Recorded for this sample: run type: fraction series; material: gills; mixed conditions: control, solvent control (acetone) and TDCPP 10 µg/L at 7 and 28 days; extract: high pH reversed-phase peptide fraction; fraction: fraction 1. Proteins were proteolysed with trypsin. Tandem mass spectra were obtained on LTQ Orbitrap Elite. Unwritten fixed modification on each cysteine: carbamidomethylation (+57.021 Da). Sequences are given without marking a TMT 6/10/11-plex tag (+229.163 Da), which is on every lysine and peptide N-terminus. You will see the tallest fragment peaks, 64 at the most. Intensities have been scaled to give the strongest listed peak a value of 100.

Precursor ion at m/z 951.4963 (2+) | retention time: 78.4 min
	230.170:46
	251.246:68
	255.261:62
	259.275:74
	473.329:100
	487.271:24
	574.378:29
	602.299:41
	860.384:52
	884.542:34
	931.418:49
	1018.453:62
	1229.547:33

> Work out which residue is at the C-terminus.
Lysine (K).

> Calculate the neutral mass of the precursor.
1900.978 Da, found by subtracting 1.00728 from the m/z and multiplying the difference by 2.

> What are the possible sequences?
AADDEEASPNVTPK (confidence 0.99)

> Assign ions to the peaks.
473.329: y2, 574.378: y3, 884.542: y6, 487.271: b3, 602.299: b4, 860.384: b6, 931.418: b7, 1018.453: b8, 1229.547: b10, 230.170: cleaved tag

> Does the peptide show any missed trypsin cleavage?
The peptide contains none.

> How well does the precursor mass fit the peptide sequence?
Computed m/z 951.4965, giving -0.2 ppm error.

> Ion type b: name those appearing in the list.
b3, b4, b6, b7, b8 and b10.